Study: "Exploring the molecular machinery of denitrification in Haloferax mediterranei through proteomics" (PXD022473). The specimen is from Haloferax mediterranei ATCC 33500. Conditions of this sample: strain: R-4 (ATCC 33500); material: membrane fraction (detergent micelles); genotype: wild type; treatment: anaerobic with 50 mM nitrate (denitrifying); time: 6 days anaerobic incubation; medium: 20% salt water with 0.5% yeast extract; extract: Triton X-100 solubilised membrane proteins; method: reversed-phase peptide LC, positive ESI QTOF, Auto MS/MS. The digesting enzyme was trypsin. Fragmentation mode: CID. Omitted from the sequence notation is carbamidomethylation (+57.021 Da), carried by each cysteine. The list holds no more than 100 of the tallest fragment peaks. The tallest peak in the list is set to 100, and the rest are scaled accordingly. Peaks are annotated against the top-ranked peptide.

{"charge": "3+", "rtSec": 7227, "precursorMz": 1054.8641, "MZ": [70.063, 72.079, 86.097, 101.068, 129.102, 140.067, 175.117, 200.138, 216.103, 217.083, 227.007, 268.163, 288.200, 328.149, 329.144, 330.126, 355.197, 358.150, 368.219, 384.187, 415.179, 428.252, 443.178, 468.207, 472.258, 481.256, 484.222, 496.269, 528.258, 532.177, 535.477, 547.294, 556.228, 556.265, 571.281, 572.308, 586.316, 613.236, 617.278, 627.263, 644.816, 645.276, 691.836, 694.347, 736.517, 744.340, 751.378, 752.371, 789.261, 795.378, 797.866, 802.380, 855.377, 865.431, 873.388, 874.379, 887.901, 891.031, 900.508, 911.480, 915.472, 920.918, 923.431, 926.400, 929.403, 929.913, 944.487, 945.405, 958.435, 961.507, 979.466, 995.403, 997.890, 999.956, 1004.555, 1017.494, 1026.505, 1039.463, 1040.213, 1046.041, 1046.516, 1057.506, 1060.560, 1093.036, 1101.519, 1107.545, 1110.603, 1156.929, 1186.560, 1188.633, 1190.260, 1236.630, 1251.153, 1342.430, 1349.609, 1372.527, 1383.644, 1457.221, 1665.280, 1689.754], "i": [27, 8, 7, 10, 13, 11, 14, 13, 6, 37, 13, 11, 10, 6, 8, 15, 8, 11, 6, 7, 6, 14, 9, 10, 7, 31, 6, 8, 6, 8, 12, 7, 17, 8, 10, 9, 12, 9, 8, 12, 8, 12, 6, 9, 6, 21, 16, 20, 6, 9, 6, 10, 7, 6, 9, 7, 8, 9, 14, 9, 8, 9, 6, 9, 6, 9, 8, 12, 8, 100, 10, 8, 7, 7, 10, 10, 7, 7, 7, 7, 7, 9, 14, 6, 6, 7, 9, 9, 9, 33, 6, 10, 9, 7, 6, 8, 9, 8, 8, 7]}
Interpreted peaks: 175.117 is y1 +R; 288.200 is y2 +L; 694.347 is y6; 751.378 is y7 +G; 961.507 is y9 +PL; 481.256 is y9++; 1060.560 is y10 +V; 1188.633 is y11 +Q; 217.083 is b2 +SE; 645.276 is b6; 744.340 is b7 +V; 873.388 is b8 +E; 1057.506 is b10 +AI; 1186.560 is b11 +E; 944.487 is y9-NH3; 472.258 is y9-H2O++; 586.316 is y11-NH3++; 1251.153 is y24-NH3++; 556.228 is b5-H2O; 627.263 is b6-H2O; 855.377 is b8-H2O; 926.400 is b9-H2O; 617.278 is a6; 268.163 is internal PLG; 415.179 is internal DEAV; 428.252 is internal TVQV; 70.063 is imm. P; 72.079 is imm. V; 86.097 is imm. L/I
ID: SEIDEAVEAIETLETGSTVQVPLGGDAYLR, 0.90
Calculated mass: 3161.5616 Da | Precursor error: +2.8 ppm | Explained intensity: 44% | Backbone bonds with an ion: 13 of 29 | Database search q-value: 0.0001 | Protein's organism: Haloferax mediterranei